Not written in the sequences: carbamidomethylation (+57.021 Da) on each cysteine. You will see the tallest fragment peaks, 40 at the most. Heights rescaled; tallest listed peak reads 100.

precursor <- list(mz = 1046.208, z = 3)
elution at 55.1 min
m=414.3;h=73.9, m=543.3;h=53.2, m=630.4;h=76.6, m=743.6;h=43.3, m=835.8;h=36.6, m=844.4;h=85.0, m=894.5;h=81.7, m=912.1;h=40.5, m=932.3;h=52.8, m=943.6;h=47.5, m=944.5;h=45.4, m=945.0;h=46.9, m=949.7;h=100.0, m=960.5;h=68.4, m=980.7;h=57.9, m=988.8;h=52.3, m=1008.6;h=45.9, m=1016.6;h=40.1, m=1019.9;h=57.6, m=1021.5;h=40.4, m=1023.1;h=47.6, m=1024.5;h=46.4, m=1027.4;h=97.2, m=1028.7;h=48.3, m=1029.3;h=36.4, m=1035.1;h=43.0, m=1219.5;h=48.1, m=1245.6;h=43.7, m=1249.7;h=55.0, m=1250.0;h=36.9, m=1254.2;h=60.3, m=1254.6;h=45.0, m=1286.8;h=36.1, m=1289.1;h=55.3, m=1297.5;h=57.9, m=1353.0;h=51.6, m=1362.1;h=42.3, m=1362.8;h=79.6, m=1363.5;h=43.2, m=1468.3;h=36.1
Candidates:
1. TEVETKTETTEPISSTAISSTVTLSEPLGK, 90%
Chemical formula: C133H226N32O54; Monoisotopic mass: 3135.5922 Da; Cleavages seen: 8 of 29; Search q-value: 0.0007; Protein: SWIB complex BAF60b domain-containing protein (At4g22360, Q93YR5); Residues: 288-317; Observed mass: 3135.602 Da
What each peak is:
844.4  y8+
630.4  y6+
414.3  y4+
1254.2  b24++
1289.1  y25++
1249.7  b11+
543.3  y5+
943.6  y9+
743.6  y7+
1362.1  b26++

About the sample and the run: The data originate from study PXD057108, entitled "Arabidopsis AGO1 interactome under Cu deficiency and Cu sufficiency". Species of origin: Arabidopsis thaliana. Seedlings grown 12 days on Cu-sufficient or Cu-deficient plates; TST-AGO1 complexes purified on Strep-Tactin XT; short SDS-PAGE, in-gel trypsin digestion, C18 desalting; nanoLC C18 60 min gradient, Orbitrap Fusion positive DDA Top50 with CID ion-trap MS/MS. Sample details: strain: Col-0; material: seedlings; time: 12 days growth; extract: Strep-Tactin affinity purification of TST-AGO1 complexes. For digestion, trypsin was used. Spectra were acquired by CID fragmentation; the instrument was Orbitrap Fusion. Fragment masses are of low resolution, good to about 0.5 m/z.